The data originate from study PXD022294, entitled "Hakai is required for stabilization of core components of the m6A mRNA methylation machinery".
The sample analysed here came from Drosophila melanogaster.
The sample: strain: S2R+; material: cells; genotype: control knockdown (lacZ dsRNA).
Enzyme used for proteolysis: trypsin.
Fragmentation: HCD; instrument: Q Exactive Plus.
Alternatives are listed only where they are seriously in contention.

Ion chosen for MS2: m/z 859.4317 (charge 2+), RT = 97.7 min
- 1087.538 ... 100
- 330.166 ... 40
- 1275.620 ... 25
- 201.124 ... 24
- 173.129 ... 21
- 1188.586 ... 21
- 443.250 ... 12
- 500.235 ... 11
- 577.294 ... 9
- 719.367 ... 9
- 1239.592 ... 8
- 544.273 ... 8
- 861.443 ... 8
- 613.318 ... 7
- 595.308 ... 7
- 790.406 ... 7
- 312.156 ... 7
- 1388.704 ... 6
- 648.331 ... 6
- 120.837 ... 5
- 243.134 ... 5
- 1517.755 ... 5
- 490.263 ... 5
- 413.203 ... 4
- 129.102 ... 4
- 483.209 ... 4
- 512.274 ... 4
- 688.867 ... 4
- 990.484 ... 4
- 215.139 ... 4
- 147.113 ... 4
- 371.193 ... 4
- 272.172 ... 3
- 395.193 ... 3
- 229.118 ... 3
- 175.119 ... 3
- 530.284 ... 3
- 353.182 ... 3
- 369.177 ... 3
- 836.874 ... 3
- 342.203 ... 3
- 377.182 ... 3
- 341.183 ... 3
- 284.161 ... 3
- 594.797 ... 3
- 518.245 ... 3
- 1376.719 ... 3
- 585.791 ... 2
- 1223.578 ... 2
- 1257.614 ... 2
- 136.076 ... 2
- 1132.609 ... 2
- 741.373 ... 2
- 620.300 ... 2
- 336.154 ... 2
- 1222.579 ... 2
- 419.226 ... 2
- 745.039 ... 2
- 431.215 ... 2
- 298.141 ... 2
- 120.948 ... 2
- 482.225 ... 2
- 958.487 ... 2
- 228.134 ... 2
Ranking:
- TVELSTPEAAAASANSAK	99%
Modified residues: none; Chemical formula: C71H120N20O29; Explained intensity: 78%; Cleavages seen: 14 of 17; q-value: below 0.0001; Observed mass: 1716.849 Da; Residues whose order the peaks leave open: T1-V2, N15-A17
Peak labels:
y1: 147.113
y4: 419.226
y5: 490.263
y6: 577.294
y7: 648.331
y8: 719.367
y9: 790.406
y10: 861.443
y11: 990.484
y12: 1087.538
y12^2: 544.273
y13: 1188.586
y13^2: 594.797
y14: 1275.620
y15: 1388.704
y16: 1517.755
b2: 201.124
b3: 330.166
b4: 443.250
b5: 530.284
y1-18: 129.102
y13-18^2: 585.791
y14-18: 1257.614
b3-18: 312.156
b5-18: 512.274
b6-18: 613.318
a2: 173.129
internal EL-28: 215.139
internal VE: 229.118
internal EL: 243.134
internal PEA: 298.141
internal VEL: 342.203
internal PEAA: 369.177
internal ELST: 431.215